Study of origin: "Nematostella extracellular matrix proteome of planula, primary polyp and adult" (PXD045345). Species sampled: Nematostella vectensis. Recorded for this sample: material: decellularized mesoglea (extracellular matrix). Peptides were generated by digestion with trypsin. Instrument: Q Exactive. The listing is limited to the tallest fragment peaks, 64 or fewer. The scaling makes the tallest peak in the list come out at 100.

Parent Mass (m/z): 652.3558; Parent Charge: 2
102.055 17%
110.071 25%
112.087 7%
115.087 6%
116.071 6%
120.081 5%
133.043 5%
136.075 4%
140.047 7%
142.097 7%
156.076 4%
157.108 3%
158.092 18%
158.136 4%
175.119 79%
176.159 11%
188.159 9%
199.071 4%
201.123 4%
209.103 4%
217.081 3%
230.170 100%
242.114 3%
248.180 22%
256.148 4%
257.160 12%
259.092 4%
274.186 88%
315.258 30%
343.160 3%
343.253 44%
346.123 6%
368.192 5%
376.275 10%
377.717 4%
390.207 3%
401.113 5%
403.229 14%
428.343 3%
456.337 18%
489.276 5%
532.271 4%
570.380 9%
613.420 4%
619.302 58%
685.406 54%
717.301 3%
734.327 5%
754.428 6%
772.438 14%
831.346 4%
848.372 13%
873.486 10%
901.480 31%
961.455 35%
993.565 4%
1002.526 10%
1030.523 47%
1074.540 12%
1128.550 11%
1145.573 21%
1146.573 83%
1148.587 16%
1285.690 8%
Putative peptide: [TMT6plex]-IINDSEEVR 99%
Theoretical neutral mass: 1302.6982 Da; Precursor mass error: -0.9 ppm; Matched intensity: 70%; Species: Nematostella vectensis; Neutral mass: 1302.697 Da
Peak annotations:
102.055	imm. E
112.087	imm. R-NH3
157.108	y1-H2O
158.092	y1-NH3
175.119	y1
199.071	int. SE-H2O
217.081	int. SE
230.170	intact tag
257.160	y2-NH3
259.092	int. EE
274.186	y2
315.258	a1
343.160	int. IND
343.253	b1
346.123	int. SEE
403.229	y3
428.343	a2
456.337	b2
532.271	y4
570.380	b3
619.302	y5
685.406	b4
717.301	y6-NH3
734.327	y6
754.428	b5-H2O
772.438	b5
831.346	y7-NH3
848.372	y7
873.486	a6
901.480	b6
961.455	y8
1002.526	a7
1030.523	b7